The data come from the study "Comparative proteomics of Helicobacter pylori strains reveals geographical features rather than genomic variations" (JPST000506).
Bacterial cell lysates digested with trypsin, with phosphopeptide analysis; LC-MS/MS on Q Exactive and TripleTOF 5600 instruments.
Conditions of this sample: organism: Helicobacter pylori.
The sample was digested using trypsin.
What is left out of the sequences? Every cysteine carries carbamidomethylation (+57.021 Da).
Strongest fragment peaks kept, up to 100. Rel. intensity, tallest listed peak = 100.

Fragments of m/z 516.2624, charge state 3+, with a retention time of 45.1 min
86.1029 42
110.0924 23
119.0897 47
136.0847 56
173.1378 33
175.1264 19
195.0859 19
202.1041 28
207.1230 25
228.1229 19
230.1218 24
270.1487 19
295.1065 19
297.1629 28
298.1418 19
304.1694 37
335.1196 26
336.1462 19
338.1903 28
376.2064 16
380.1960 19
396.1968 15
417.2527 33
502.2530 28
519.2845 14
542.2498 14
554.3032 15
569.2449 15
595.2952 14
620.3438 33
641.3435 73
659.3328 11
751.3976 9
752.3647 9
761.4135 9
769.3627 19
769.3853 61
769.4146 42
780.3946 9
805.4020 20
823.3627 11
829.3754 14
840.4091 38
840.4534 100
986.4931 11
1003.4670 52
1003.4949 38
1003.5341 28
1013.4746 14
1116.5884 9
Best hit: TQNSIYAQSHLER
Match probability: 99%
Competing matches: n/a
Formula: C65H103N21O23; Calculated monoisotopic mass: 1545.7536 Da; Precursor mass error: +7.6 ppm; Matched intensity: 23%; Cleavages seen: 7 of 12; Order taken from the database: T1-Q2, N3-S4, Y6-A7, L11-R13
What each peak is: 380.1960 int. HLE, 417.2527 y3, 502.2530 y8²⁺, 554.3032 y4, 641.3435 y5, 659.3328 y11²⁺, 751.3976 y6-H2O, 752.3647 y6-NH3, 769.3853 y6, 1003.4949 y8, 1116.5884 y9